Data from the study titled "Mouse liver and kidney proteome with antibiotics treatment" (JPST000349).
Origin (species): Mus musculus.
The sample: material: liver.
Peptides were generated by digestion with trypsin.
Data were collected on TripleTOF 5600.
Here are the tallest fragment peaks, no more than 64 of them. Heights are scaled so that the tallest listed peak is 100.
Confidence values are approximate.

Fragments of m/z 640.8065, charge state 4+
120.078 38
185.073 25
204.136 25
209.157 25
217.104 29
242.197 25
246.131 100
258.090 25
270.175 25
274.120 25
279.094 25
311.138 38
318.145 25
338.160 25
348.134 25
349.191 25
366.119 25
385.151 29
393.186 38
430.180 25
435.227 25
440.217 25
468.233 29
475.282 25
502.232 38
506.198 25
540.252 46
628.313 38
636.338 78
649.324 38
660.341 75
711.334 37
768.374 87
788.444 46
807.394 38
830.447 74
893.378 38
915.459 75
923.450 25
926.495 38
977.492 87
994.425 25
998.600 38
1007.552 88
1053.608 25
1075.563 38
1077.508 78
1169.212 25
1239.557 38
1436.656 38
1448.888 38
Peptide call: HQHVFDETTLNNFM[+15.9949]GLGQAAWK [90%]
Chemical formula: C114H166N32O34S
Precursor mass error: +0.2 ppm
Explained intensity: 20%
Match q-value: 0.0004
Taxon: Mus musculus
Observed mass: 2559.197 Da
Order not fixed by the main ion series: H1-F5, D6-E7, T9-N12, G15-L16, G17-K22
Matched peaks:
660.341: y6
830.447: y8
977.492: y9
649.324: b5
893.378: b7
994.425: b8
1436.656: b12
120.078: imm(F)